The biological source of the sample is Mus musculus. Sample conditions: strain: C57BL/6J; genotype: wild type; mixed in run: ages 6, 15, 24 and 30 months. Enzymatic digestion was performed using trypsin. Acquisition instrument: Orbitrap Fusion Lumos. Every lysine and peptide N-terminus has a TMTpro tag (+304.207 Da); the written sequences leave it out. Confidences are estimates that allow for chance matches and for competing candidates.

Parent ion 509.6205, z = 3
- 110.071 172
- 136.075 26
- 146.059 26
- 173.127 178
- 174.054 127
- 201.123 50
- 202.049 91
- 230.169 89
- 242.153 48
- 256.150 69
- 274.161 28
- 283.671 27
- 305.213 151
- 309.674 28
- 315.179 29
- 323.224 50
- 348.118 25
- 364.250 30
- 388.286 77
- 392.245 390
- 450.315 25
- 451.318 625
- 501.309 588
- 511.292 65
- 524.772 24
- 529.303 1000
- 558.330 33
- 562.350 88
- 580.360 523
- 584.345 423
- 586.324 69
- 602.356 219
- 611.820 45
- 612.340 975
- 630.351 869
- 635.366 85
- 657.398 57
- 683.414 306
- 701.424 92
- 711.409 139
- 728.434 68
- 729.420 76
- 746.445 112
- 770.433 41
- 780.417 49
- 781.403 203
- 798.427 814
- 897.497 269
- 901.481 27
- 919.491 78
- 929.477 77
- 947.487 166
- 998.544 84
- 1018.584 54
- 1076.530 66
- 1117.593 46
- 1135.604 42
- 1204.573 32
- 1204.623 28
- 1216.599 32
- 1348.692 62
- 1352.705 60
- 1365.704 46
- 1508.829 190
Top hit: SHTVW[+31.9898]EK - probable
Modified residues: dioxidation on W5
Chemical formula: C56[13C]14H109N13[15N]4O20
Precursor mass error: +0.7 ppm
Backbone bonds with an ion: 6 of 6
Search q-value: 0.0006
From protein: Myomesin-1 (Myom1, Q62234)
Observed mass: 1525.840 Da
Residues whose order the peaks leave open: none
Assigned peaks:
y1	451.318
y2	580.360
y3	798.427
y4	897.497
y5	998.544
y6	1135.604
b1	392.245
b2	529.303
b3	630.351
b4	729.420
b5	947.487
b6	1076.530
y2-H2O	562.350
y3-H2O	780.417
y3-NH3	781.403
y6-H2O	1117.593
b2-H2O	511.292
b2-H2O++	256.150
b3-H2O	612.340
b4-H2O	711.409
b5-H2O	929.477
a1	364.250
a2	501.309
a3	602.356
a4	701.424
a5	919.491
internal TV-CO	173.127
internal TV	201.123
internal W[+31.9898]E	348.118
H immonium	110.071
intact tag	305.213